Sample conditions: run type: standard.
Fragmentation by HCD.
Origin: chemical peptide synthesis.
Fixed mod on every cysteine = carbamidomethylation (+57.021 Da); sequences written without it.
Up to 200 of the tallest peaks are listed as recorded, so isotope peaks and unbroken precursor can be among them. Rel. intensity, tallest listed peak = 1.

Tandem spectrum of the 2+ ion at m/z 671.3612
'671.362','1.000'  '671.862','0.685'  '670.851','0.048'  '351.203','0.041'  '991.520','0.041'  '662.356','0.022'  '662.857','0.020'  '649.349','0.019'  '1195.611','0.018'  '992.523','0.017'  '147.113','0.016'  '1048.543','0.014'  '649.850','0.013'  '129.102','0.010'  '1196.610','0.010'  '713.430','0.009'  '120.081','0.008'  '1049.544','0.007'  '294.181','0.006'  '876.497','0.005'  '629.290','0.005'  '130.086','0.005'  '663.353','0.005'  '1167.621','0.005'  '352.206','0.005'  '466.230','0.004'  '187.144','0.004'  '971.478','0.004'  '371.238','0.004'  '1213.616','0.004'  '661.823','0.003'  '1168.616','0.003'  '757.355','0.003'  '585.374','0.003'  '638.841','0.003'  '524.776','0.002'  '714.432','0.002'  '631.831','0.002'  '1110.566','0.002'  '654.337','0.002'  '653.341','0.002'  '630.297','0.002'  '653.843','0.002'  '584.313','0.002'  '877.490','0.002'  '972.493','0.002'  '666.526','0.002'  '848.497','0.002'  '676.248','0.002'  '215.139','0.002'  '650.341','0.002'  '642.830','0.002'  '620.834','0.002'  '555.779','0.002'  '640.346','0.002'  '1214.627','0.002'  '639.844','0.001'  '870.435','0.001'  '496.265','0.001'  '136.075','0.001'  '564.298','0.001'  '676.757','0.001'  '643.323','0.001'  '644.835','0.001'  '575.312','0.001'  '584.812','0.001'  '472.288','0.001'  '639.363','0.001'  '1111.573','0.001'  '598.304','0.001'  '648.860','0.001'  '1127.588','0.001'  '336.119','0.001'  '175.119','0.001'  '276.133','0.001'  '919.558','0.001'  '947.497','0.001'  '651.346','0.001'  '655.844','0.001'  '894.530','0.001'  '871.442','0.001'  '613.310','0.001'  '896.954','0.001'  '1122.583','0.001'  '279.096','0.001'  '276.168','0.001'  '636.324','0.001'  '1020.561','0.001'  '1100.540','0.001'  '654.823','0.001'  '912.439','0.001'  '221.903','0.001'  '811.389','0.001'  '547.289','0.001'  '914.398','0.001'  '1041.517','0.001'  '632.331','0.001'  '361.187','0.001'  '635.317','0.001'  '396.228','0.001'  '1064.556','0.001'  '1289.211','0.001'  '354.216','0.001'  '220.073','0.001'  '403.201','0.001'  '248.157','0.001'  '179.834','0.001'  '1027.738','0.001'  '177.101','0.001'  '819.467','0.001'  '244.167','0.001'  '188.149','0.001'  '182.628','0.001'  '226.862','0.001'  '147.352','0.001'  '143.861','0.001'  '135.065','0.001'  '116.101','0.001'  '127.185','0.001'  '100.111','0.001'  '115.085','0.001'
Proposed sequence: TLRTLQYDGFK
Confidence: almost certain, 99%
Other contenders: n/a
Calculated monoisotopic mass: 1340.7089 Da
Precursor mass error: -0.7 ppm
Observed mass: 1340.708 Da
Residues whose order the peaks leave open: none
Identified fragments: 147.113 y1 | 294.181 y2 | 351.203 y3 | 466.230 y4 | 629.290 y5 | 757.355 y6 | 870.435 y7 | 971.478 y8 | 1127.588 y9 | 564.298 y9 2+ | 620.834 y10 2+ | 215.139 b2 | 371.238 b3 | 472.288 b4 | 585.374 b5 | 713.430 b6 | 876.497 b7 | 991.520 b8 | 496.265 b8 2+ | 1048.543 b9 | 524.776 b9 2+ | 1195.611 b10 | 598.304 b10 2+ | 129.102 y1-H2O | 130.086 y1-NH3 | 276.168 y2-H2O | 1110.566 y9-NH3 | 555.779 y9-NH3 2+ | 354.216 b3-NH3 | 187.144 a2 | 848.497 a7 | 1167.621 a10 | 662.356 parent-H2O 2+ | 671.362 parent 2+ | 279.096 int YD | 336.119 int YDG | 120.081 F immonium | 136.075 Y immonium | 188.149 a2 iso1 | 352.206 y3 iso1 | 630.297 y5 iso1 | 662.857 parent-H2O 2+ iso1 | 663.353 parent-H2O 2+ iso2 | 671.862 parent 2+ iso1 | 714.432 b6 iso1 | 871.442 y7 iso1 | 992.523 b8 iso1 | 1049.544 b9 iso1 | 1111.573 y9-NH3 iso1 | 1168.616 a10 iso1 | 1196.610 b10 iso1